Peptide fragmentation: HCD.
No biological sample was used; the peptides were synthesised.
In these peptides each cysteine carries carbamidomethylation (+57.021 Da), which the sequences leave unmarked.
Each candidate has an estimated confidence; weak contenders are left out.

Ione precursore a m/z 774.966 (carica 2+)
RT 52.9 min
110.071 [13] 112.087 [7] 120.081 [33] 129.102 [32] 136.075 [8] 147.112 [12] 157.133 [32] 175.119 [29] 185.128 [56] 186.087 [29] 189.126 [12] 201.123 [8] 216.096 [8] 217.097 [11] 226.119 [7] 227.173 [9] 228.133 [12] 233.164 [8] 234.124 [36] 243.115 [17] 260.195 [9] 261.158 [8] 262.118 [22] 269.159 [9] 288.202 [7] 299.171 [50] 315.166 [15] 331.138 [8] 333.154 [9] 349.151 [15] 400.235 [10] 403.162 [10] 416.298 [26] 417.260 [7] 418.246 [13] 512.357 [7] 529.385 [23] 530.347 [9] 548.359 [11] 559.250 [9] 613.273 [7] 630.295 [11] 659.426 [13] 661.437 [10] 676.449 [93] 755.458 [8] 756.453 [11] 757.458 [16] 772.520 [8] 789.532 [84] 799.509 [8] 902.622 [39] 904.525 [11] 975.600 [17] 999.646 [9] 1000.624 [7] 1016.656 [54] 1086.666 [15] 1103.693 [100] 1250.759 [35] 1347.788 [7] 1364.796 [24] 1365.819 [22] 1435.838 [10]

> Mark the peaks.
{"1103.693": "y9", "676.449": "y5", "789.532": "y6", "185.128": "b2", "1016.656": "y8", "299.171": "b3", "902.622": "y7", "234.124": "internal-NF-CO", "1250.759": "y10", "120.081": "Imm-F", "157.133": "a2", "129.102": "y1-H2O", "186.087": "internal-AN", "416.298": "y3", "1364.796": "y11", "529.385": "y4", "262.118": "internal-NF", "349.151": "internal-NFS", "315.166": "internal-SNL", "1086.666": "y9-NH3", "659.426": "y5-NH3", "147.112": "y1", "228.133": "internal-NL", "1435.838": "y12", "333.154": "internal-ANF", "260.195": "y2", "227.173": "internal-LI", "530.347": "internal-IFLR", "233.164": "internal-IF-CO", "331.138": "internal-NFS-H2O", "261.158": "internal-IF", "417.260": "internal-FLR", "1347.788": "y11-NH3", "112.087": "Imm-R-NH3", "512.357": "y4-NH3"}

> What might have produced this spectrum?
{"IANFSNLIFLRLK": "very high"}